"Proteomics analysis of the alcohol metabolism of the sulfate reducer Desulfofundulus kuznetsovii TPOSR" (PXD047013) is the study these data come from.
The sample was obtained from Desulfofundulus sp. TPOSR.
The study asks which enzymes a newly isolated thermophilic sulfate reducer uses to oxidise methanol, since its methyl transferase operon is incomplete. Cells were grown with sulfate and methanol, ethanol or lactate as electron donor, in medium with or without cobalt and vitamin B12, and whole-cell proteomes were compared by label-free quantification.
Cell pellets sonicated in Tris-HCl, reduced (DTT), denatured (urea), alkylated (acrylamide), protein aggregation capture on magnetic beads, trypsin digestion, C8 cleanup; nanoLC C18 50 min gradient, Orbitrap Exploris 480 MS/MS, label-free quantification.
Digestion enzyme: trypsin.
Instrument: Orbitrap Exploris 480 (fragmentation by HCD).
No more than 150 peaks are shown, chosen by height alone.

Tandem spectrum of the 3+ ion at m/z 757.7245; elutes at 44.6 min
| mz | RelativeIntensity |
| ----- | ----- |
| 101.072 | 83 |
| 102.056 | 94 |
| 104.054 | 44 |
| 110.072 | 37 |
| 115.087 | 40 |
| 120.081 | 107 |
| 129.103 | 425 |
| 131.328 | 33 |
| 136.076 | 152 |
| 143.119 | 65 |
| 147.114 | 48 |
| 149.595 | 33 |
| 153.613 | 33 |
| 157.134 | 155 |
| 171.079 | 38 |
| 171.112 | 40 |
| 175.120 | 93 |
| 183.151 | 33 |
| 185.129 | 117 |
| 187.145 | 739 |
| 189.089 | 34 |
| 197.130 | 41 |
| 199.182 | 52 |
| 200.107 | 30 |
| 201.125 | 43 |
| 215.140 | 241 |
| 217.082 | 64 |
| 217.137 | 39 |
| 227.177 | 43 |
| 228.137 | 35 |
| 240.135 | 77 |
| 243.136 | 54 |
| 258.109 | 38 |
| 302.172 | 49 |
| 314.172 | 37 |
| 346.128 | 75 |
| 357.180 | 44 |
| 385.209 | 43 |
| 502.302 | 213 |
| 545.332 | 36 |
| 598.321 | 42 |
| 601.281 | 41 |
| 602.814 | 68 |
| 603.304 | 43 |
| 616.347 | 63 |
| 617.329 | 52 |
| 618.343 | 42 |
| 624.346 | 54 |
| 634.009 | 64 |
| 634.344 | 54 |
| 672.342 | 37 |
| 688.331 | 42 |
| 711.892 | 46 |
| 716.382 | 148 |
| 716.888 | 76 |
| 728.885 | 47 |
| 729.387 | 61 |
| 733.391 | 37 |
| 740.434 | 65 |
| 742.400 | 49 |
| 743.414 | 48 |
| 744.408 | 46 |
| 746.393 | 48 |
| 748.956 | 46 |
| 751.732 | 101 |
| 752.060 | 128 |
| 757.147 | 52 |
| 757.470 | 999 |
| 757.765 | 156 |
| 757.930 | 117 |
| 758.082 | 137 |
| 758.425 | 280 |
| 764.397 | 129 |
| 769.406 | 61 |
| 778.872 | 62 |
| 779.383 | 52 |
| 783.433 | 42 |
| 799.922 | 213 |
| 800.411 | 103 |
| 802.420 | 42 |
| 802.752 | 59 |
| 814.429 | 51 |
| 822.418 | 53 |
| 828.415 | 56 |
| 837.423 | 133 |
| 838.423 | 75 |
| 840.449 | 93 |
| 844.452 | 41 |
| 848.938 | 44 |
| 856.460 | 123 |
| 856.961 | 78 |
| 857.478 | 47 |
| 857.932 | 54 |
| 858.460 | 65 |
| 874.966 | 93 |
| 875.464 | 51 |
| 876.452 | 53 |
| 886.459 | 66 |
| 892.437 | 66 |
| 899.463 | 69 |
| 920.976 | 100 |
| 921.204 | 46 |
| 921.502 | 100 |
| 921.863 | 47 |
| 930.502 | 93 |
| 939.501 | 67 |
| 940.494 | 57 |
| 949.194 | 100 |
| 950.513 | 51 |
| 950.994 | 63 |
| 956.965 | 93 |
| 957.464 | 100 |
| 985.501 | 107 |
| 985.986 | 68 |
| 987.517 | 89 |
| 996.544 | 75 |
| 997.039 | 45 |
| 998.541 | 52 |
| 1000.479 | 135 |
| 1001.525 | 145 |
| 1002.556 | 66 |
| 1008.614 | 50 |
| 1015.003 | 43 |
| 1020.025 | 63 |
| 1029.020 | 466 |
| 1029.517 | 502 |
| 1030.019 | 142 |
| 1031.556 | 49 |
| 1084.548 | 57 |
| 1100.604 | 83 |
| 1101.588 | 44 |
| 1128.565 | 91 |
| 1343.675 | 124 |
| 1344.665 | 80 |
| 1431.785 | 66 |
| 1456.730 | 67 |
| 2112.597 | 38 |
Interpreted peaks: 101.07: imm Q, 102.06: imm E, 136.08: imm Y, 187.15: a2, 197.13: b2-H2O, 215.14: b2, 302.17: b3, 314.17: internal ELA, 346.13: internal SEE, 385.21: internal ELAA, 502.30: y4, 617.33: y5, 672.34: y11++, 728.89: y12++, 729.39: y12++ isotope, 746.39: b14++, 751.73: precursor-H2O+++, 752.06: precursor-H2O+++ isotope, 764.40: y13++, 799.92: y14++, 837.42: y7, 838.42: y7 isotope, 856.46: y15++, 856.96: y15++ isotope, 920.98: y16++, 985.50: y17++, 1000.48: y8, 1020.03: b18++, 1029.02: y18++, 1029.52: y18++ isotope, 1030.02: y18++ 2nd isotope, 1128.57: y9, 1343.68: y11
Interpretation: TLSEELAALSQKYGYDLRVD (0.99)
Precursor error: +3.8 ppm; Bond coverage: 15 of 19; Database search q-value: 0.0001; From protein: DNA repair photolyase (SAMN02745219_01845, A0A1M6GY45); Residues: 257-276; Precursor neutral mass: 2270.152 Da; Order not fixed by the main ion series: T1-L2, S10-Q11, L17-R18, V19-D20